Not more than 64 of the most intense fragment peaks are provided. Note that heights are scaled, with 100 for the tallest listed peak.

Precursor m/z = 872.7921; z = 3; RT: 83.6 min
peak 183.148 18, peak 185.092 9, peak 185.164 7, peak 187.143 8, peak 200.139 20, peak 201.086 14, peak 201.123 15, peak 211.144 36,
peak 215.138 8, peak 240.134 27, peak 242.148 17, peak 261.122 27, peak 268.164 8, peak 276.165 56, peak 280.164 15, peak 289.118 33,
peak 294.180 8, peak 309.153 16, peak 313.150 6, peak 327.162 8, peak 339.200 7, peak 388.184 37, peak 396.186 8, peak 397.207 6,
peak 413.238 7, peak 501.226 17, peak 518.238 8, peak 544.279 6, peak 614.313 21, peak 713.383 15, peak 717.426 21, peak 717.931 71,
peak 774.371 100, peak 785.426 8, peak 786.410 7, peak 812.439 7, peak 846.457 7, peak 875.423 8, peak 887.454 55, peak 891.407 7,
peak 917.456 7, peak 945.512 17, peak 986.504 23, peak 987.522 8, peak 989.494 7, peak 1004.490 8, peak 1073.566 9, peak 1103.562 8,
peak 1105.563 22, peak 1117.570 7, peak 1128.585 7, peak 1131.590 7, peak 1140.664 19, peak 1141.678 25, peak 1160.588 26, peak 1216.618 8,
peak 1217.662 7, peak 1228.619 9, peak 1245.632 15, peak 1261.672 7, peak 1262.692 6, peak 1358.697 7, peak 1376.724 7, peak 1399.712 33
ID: (+57.02)-VTDGALVVVDTIDGVC(+57.02)VQTETVLR
Probability correct: 30%
Close rivals: VTD(+57.02)GALVVVDTIDGVC(+57.02)VQTETVLR 5%
Precursor neutral mass: 2615.354 Da
Peak assignments for the leading candidate:
* 846.457 = y7
* 1105.563 = y9
* 1261.672 = y11
* 501.226 = b5
* 614.313 = b6
* 713.383 = b7
* 812.439 = b8
* 544.279 = y9-H2O++
* 1358.697 = y12-H2O
* 240.134 = b2-H2O

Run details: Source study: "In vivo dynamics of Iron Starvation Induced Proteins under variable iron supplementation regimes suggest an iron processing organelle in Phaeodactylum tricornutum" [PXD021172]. Organism(s): Phaeodactylum tricornutum. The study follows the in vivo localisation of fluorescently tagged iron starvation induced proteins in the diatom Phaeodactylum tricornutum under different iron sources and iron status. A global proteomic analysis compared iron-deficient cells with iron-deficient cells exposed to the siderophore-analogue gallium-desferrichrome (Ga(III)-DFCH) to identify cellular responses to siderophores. Protease used: trypsin. Recorded on Q Exactive Plus.